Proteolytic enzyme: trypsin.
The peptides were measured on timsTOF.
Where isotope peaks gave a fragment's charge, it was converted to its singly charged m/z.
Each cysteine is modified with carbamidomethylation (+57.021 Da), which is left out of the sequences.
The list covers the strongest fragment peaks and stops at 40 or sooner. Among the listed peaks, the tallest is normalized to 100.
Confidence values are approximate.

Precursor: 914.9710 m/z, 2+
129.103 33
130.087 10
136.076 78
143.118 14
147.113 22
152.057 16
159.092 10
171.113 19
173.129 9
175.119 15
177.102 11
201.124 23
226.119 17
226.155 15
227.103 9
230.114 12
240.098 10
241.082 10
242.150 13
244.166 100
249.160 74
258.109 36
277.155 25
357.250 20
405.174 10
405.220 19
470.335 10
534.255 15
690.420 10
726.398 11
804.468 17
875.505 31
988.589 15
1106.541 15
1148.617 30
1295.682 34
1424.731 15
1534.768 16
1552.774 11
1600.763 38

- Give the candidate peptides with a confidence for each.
  YIQEFCLANGYLLPK
Probability correct: 0.99
Next best: -

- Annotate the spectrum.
  129.103 [y1-H2O], 130.087 [y1-NH3], 136.076 [Y immonium], 147.113 [y1], 226.155 [y2-H2O], 230.114 [int(QE-CO)], 240.098 [int(QE-H2O)], 242.150 [int(IQ)], 244.166 [y2], 249.160 [a2], 258.109 [int(QE)], 277.155 [b2], 357.250 [y3], 405.220 [b3], 470.335 [y4], 534.255 [b4], 690.420 [y6], 804.468 [y7], 875.505 [y8], 988.589 [y9], 1148.617 [y10], 1295.682 [y11], 1424.731 [y12], 1534.768 [y13-H2O], 1552.774 [y13]

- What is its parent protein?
  Interferon-inducible GTPase 1 (Iigp1, Q9QZ85), residues 366 to 380.

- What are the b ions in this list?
  b2, b3 and b4.

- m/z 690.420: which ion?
  At m/z 690.420 the ion is y6, which denotes the last 6 residues (GYLLPK), charge 1+.